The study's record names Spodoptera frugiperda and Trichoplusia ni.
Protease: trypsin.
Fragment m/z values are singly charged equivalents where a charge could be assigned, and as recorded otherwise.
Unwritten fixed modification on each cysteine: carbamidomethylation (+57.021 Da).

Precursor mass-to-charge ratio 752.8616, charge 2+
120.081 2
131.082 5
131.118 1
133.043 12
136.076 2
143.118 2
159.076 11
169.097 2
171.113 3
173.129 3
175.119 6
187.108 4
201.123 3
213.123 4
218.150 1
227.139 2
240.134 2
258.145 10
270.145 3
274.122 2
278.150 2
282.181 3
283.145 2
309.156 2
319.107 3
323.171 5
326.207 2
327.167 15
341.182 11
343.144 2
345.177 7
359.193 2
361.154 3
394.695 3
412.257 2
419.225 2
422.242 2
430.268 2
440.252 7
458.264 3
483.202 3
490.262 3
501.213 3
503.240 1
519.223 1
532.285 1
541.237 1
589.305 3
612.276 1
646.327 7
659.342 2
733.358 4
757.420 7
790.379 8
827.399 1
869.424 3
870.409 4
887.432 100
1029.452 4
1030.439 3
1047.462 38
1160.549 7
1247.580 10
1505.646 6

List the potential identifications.
SAVSLCPGSGGGGAATR 99%

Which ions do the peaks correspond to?
131.082 = a2, 133.043 = imm(C(cam)), 143.118 = AV-CO internal, 159.076 = b2, 169.097 = VS-H2O internal, 171.113 = AV internal, 173.129 = SL-CO internal, 175.119 = y1, 187.108 = VS internal, 201.123 = SL internal, 240.134 = b3-H2O, 258.145 = b3, 274.122 = LC internal, 327.167 = b4-H2O, 343.144 = SLC-H2O internal, 345.177 = b4, 361.154 = SLC internal, 430.268 = a5, 440.252 = b5-H2O, 458.264 = b5, 532.285 = y6, 589.305 = y7, 646.327 = y8, 733.358 = y9, 790.379 = y10, 869.424 = y11-H2O, 870.409 = y11-NH3, 887.432 = y11, 1029.452 = y12-H2O, 1030.439 = y12-NH3, 1047.462 = y12, 1160.549 = y13, 1247.580 = y14

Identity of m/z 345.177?
m/z 345.177 = b4; the first 4 residues (SAVS), charge 1+.

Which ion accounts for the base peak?
The ion y11 accounts for m/z 887.432: the last 11 residues (PGSGGGGAATR), charge 1+.